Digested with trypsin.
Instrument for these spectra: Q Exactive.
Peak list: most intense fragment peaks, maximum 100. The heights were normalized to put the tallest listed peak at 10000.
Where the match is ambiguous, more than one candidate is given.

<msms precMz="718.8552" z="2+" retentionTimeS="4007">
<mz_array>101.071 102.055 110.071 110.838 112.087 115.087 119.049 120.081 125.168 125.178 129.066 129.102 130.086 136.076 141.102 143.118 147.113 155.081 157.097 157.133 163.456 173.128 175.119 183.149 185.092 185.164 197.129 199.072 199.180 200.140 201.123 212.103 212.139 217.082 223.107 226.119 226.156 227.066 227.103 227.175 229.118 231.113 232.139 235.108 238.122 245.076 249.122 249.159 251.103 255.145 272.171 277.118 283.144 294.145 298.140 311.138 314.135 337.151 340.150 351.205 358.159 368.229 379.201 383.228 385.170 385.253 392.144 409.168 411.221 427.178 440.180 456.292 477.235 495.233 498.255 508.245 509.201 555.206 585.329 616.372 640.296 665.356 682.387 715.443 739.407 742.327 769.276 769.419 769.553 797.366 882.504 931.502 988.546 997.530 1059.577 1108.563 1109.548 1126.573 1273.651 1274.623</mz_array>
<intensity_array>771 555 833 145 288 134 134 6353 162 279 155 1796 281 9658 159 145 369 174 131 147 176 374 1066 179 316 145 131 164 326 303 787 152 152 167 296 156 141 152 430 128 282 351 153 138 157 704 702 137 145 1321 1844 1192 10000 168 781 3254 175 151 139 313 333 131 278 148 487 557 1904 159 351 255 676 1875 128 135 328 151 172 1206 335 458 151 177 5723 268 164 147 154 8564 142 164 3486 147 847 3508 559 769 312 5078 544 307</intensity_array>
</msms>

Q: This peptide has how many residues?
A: It contains 12 residues.

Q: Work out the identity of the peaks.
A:
y_1: 175.119
y_2: 272.171
y_3: 385.253
y_4: 456.292
y_5: 585.329
y_6: 682.387
y_7: 769.419
y_8: 882.504
y_9: 997.530
y_10: 1126.573
y_11: 1273.651
b_2: 311.138
b_3: 440.180
b_4: 555.206
y_2-17: 255.145
y_3-17: 368.229
y_6-17: 665.356
y_10-18: 1108.563
y_10-17: 1109.548
a_2: 283.144
internal SP-28: 157.097
internal IS-28: 173.128
internal SP: 185.092
internal IS: 201.123
internal ED-28: 217.082
internal ED-18: 227.066
internal PE: 227.103
internal DI: 229.118
internal ED: 245.076
internal FE-28: 249.122
internal FE: 277.118
internal PEA: 298.140
internal SPE: 314.135
internal EDI-18: 340.150
internal EDI: 358.159
internal SPEA: 385.170
internal FED: 392.144
internal PEAL: 411.221
imm. E: 102.055
imm. R-17: 112.087
imm. F: 120.081
imm. Y: 136.076

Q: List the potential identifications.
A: YFEDISPEALPR (0.99)

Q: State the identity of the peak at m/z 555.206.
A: Identity of m/z 555.206: b_4 - the first 4 residues (YFED), charge 1+.

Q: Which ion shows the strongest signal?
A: The ion a_2 gives the peak at m/z 283.144; it corresponds to the first 2 residues (YF), charge 1+, minus CO.

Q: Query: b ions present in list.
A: b2, b3 and b4.